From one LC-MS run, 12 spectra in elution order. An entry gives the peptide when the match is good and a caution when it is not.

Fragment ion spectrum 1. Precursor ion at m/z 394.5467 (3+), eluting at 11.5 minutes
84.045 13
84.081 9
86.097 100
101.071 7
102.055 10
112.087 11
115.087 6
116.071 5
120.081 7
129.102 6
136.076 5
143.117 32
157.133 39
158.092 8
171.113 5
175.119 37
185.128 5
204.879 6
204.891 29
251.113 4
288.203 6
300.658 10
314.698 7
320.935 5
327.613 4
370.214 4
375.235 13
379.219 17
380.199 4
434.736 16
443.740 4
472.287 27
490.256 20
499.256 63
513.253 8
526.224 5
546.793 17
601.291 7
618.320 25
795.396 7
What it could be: {"ALEE(-18.01)ERPSLR": 0.75, "ALEEE(-18.01)RPSLR": 0.05}
Too few site-determining ions to place the modification firmly.
What each peak is, taking the likeliest candidate:
175.12,y1
288.20,y2
375.24,y3
472.29,y4
314.70,y5^2
379.22,y6^2
434.74,y7^2
499.26,y8^2
185.13,b2
158.09,y1-NH3
370.21,y6-H2O^2
490.26,y8-H2O^2
546.79,y9-H2O^2
157.13,a2
526.22,EE(-18.01)ER internal
84.05,immonium E-H2O
86.10,immonium L/I
102.06,immonium E
112.09,immonium R-NH3

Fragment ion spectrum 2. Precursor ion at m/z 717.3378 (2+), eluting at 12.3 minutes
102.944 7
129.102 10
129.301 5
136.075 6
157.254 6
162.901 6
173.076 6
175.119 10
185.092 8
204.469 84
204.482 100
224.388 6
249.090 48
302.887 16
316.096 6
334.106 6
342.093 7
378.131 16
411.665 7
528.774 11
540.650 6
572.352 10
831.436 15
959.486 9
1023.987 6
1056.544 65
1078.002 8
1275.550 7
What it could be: {"M(+15.99)TEPGAGSDLQGVR": 0.90}
Error: -0.4 ppm
Matched intensity: 38%
Stretches of unproven order: M1-T2, G5-A6, G7-D9, L10-V13
What each peak is:
175.12,y1
572.35,y5
831.44,y8
959.49,y10
1056.54,y11
528.77,y11^2
249.09,b2
378.13,b3
185.09,b2-CH4SO

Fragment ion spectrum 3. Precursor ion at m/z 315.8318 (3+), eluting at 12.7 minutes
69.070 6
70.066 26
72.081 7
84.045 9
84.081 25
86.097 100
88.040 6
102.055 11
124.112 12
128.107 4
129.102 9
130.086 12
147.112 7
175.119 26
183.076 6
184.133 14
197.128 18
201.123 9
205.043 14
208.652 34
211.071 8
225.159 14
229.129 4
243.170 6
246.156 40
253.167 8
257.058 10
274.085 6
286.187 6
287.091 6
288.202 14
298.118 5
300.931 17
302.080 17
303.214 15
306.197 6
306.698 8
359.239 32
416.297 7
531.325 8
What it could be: {"(+26.02)-C(+57.02)DIDIRK": 0.90}
Error: -1.5 ppm
Matched intensity: 43%
Stretches of unproven order: C1-D2
What each peak is:
147.11,y1
303.21,y2
416.30,y3
208.65,y3^2
531.33,y4
302.08,b2
129.10,y1-H2O
130.09,y1-NH3
286.19,y2-NH3
274.09,a2
84.08,immonium K-NH3
86.10,immonium L/I
88.04,immonium D

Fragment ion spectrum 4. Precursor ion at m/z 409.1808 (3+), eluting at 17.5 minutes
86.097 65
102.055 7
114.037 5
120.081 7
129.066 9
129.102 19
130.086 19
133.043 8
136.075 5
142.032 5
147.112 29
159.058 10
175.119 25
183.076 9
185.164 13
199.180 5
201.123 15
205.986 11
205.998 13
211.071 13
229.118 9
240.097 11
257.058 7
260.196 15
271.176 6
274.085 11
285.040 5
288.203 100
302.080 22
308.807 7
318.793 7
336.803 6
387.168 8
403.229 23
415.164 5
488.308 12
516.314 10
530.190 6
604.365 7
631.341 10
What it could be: {"EQAAEGVDLIK with an iron(III) ion in place of three protons (+52.911 Da); the site is not settled": 0.40}
What each peak is:
147.11,y1
260.20,y2
488.31,y4
129.10,y1-H2O
130.09,y1-NH3
86.10,immonium L/I
102.06,immonium E

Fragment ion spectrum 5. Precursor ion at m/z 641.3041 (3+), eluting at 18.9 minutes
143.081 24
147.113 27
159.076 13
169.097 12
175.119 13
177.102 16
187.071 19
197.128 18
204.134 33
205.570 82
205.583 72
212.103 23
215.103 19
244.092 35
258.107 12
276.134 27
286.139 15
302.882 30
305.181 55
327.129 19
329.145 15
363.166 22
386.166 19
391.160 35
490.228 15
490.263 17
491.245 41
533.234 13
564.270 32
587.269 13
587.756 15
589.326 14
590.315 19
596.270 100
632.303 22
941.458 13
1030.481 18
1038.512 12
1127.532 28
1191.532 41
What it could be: {"AAVDAGFVPNDM(+15.99)QVGQ(+0.98)TGK": 0.60, "AAVDAGFVPN(+0.98)DM(+15.99)QVGQTGK": 0.20}
Too few site-determining ions to place the modification firmly.
What each peak is, taking the likeliest candidate:
147.11,y1
204.13,y2
305.18,y3
491.25,y5
590.32,y6
1191.53,y11
596.27,y11^2
143.08,b2
632.30,b7
1030.48,y10-CH4SO
1127.53,y11-CH4SO
564.27,y11-CH4SO^2
587.27,y11-H2O^2
587.76,y11-NH3^2
244.09,DAG internal
276.13,AGF internal
286.14,AVD internal
327.13,PND internal
391.16,DAGF internal

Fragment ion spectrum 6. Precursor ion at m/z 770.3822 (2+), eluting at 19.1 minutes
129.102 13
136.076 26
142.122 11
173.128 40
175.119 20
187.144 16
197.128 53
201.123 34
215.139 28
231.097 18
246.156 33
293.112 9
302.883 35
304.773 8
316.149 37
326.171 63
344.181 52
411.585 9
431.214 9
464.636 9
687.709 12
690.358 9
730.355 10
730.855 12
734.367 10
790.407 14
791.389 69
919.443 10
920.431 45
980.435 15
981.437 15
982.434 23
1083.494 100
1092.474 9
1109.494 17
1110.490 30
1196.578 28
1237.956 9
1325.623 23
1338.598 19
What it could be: {"ITEIYEGTSEIQ(+0.98)R": 0.95}
Error: +2.2 ppm
Matched intensity: 57%
Stretches of unproven order: I1-T2, T8-Q12
What each peak is:
175.12,y1
734.37,y6
791.39,y7
920.43,y8
1083.49,y9
1196.58,y10
1325.62,y11
215.14,b2
344.18,b3
197.13,b2-H2O
326.17,b3-H2O
187.14,a2
231.10,TE internal
293.11,YE internal
431.21,TSEI internal
136.08,immonium Y

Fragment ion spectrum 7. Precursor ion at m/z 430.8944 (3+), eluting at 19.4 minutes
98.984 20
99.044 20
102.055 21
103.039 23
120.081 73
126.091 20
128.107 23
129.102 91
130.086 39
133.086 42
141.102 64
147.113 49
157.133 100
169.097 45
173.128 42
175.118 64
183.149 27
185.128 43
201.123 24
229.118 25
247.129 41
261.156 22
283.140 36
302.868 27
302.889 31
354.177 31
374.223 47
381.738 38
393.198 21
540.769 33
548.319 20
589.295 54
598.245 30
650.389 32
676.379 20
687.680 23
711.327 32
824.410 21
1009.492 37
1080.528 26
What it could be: {"LPANALLGEENK plus a sodium ion in place of a proton (+21.982 Da), site not determined": 0.90}
What each peak is:
147.11,y1
261.16,y2
598.25,y5
711.33,y6
824.41,y7
1009.49,y9
1080.53,y10
540.77,y10^2
589.30,y11^2
393.20,y11^3
129.10,y1-H2O
130.09,y1-NH3
183.15,a2
283.14,PAN internal
354.18,PANA internal
102.06,immonium E

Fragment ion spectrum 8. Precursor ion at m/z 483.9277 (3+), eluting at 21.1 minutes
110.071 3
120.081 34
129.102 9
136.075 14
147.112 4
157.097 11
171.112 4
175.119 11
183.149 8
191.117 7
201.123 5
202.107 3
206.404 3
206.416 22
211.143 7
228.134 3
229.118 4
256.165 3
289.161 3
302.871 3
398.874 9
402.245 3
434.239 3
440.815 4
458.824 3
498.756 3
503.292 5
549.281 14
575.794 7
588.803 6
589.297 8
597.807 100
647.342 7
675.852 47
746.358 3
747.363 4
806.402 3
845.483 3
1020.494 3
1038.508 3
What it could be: {"VGVPTETGALTLNR and a sodium ion in place of a proton (+21.982 Da), position not fixed by the fragments": 0.90}
What each peak is:
175.12,y1
289.16,y2
402.25,y3
503.29,y4
845.48,y8
498.76,y9^2
549.28,y10^2
597.81,y11^2
398.87,y11^3
647.34,y12^2
675.85,y13^2
157.10,b2
256.17,b3
588.80,y11-H2O^2
589.30,y11-NH3^2
129.10,a2
228.13,LN internal

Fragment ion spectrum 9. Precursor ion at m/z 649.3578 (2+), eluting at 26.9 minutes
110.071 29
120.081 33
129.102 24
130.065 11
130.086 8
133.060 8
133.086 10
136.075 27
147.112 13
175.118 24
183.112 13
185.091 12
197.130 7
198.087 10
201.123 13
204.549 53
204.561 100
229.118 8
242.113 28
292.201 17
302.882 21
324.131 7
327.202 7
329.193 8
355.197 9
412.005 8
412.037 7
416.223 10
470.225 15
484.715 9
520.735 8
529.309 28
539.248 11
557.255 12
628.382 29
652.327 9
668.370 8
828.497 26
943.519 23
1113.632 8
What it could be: {"(+26.02)-TGGLDSLVLSPGR": 0.90}
Error: -2.1 ppm
Matched intensity: 36%
Stretches of unproven order: T1-G2, P11-G12
What each peak is:
175.12,y1
329.19,y3
416.22,y4
529.31,y5
628.38,y6
828.50,y8
943.52,y9
1113.63,y11
185.09,b2
242.11,b3
355.20,b4
470.23,b5
557.26,b6
539.25,b6-H2O
652.33,b7-H2O
327.20,a4

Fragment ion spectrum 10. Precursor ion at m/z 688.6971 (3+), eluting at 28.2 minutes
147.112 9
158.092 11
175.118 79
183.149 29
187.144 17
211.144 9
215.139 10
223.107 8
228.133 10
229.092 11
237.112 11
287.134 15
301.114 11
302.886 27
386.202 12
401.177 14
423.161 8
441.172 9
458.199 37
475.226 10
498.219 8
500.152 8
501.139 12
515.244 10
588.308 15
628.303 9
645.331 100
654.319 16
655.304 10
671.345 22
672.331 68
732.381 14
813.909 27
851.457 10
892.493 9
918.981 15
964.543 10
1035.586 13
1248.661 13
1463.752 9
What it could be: {"VQPIYGGTNEIM(+31.99)KELIAR": 0.40}
What each peak is:
175.12,y1
892.49,y7
1248.66,y10
1463.75,y13
732.38,y13^2
813.91,y14^2
918.98,y16^2
228.13,b2
158.09,y1-NH3

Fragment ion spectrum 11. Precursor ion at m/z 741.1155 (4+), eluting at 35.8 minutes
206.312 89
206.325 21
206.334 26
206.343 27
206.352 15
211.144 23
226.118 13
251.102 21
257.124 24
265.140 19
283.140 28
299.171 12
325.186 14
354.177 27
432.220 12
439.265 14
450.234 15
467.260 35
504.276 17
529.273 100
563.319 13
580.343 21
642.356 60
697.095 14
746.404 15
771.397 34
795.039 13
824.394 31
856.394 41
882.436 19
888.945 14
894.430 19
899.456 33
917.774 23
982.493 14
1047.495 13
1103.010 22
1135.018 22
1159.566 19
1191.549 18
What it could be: {"LPANALLGEENKGFYYLM(+15.99)QELPQER, carrying a sodium ion in place of a proton (+21.982 Da) at an undetermined site": 0.40}
What each peak is:
432.22,y3
529.27,y4
265.14,y4^2
642.36,y5
771.40,y6
899.46,y7
450.23,y7^2
1159.57,y9
1135.02,y18^2
1191.55,y19^2
917.77,y23^3
211.14,b2
467.26,b5
580.34,b6
882.44,y7-NH3
982.49,y8-CH4SO
1103.01,y18-CH4SO^2
563.32,b6-NH3
439.27,a5
226.12,PQ internal
257.12,ANA internal
283.14,PAN internal
299.17,NAL internal
354.18,PANA internal

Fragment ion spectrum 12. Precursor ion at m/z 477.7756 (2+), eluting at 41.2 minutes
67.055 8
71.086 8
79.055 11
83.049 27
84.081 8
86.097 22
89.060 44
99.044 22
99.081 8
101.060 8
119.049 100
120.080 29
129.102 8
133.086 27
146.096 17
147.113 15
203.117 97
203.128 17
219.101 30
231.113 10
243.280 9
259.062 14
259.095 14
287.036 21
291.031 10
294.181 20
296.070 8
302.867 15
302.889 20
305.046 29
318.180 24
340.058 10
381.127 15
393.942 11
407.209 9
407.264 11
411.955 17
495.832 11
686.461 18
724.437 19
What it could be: {"(+26.02)-GFGFILFK": 0.60}
What each peak is:
147.11,y1
294.18,y2
407.26,y3
724.44,y6
231.11,b2
129.10,y1-H2O
203.12,a2
318.18,GFI internal
84.08,immonium K-NH3
86.10,immonium L/I
120.08,immonium F

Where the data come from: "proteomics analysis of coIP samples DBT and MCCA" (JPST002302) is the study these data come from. Organism(s): Mus musculus. Conditions of this sample: treatment: IgG control pull-down. The sample was digested using trypsin. Fragmentation: HCD; instrument: Q Exactive.